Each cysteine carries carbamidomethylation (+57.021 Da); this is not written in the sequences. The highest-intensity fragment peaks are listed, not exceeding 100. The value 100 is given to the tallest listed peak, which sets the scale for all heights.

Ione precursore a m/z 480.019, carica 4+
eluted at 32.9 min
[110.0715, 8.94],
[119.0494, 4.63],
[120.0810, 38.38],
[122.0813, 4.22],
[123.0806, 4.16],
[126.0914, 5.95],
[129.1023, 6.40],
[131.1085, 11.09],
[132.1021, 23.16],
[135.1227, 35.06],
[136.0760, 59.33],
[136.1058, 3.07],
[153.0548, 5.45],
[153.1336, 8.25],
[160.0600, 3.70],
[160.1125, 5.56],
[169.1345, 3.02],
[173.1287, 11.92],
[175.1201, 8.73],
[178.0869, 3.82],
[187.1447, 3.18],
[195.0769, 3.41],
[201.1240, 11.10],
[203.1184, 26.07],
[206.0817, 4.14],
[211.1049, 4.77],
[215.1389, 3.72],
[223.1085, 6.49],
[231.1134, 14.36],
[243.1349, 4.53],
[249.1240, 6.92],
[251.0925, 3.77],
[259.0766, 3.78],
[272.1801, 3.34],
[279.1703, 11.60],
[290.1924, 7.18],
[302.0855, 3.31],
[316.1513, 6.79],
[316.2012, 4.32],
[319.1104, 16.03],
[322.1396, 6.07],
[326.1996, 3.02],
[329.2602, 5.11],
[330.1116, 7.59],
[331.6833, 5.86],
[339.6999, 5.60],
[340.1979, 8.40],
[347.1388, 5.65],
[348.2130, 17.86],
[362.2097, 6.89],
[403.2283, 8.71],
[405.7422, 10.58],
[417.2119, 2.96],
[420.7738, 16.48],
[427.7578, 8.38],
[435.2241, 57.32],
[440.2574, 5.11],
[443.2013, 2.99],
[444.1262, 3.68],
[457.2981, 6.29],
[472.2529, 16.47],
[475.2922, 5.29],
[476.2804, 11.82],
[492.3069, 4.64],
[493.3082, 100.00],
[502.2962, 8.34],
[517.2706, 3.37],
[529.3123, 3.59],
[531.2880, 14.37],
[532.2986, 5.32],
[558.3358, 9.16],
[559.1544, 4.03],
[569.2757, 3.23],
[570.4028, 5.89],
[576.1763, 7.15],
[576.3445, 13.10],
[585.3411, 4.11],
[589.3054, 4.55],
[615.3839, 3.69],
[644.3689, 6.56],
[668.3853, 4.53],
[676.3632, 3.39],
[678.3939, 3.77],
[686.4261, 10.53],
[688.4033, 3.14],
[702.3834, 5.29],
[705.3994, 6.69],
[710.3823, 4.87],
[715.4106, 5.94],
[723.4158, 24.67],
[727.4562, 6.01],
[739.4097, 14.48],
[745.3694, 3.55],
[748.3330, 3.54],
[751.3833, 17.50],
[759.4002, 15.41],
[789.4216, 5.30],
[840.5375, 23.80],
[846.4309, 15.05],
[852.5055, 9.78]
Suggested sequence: YSLK(+6.02)PNDQILAEDK(+6.02)HK(+6.02)
Confidence: 50%
Runners-up: none
Measured neutral mass: 1916.047 Da
Assigned peaks:
imm Y: 136.0760
y1-H2O: 135.1227
y6: 739.4097
y7: 852.5055
imm H: 110.0715
y1: 153.1336
y2: 290.1924
a2: 223.1085
y12^2: 710.3823
y5: 668.3853
y15^3: 585.3411
y2-H2O: 272.1801
y1-NH3: 136.1058

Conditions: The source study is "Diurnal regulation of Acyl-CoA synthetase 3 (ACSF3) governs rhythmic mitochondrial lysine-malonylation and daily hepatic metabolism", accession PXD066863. Sample organism: Mus musculus. The sample: material: liver; genotype: Acsf3 knockdown (sh-Acsf3); time: 21 hour; extract: anti-malonyl-lysine antibody enrichment; spike-in: heavy SILAC liver reference mix. The peptides result from digestion with trypsin. The instrument was Orbitrap Exploris 480, and the fragmentation method was HCD.